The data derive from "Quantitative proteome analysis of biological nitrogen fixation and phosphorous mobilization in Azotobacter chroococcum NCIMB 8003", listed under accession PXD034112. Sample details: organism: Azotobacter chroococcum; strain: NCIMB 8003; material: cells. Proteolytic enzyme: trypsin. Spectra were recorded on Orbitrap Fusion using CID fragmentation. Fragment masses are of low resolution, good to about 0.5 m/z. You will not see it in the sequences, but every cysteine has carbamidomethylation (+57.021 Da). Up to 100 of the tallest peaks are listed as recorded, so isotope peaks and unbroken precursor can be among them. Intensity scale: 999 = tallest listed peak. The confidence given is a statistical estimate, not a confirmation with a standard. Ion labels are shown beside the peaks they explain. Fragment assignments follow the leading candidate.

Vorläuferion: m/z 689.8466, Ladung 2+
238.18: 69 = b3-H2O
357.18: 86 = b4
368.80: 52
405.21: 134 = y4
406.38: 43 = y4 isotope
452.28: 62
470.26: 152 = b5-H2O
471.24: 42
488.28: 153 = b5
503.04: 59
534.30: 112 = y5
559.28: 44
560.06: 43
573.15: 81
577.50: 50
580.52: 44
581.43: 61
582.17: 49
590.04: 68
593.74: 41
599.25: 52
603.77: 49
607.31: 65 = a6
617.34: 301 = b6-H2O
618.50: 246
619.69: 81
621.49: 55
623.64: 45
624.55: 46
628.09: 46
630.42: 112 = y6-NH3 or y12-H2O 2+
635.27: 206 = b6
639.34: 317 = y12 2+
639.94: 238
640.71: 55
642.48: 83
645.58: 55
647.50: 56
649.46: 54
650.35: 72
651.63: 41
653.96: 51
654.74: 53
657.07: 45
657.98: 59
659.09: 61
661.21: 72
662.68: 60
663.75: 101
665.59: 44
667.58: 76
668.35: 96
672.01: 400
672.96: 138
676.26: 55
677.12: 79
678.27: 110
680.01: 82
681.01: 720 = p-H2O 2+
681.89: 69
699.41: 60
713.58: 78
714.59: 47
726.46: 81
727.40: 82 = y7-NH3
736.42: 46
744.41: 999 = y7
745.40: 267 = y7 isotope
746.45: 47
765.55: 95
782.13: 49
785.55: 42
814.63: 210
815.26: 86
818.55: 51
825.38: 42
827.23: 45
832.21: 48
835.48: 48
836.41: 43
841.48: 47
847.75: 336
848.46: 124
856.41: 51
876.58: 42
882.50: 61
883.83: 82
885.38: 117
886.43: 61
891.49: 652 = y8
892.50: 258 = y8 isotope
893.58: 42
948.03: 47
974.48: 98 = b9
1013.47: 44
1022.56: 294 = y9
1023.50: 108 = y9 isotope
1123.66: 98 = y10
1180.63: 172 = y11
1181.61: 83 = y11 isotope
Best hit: TPGTMFPLESNGK
Conf.: near certain, 99%
Not ruled out: n/a
PTMs: none
Precursor error: +13.6 ppm
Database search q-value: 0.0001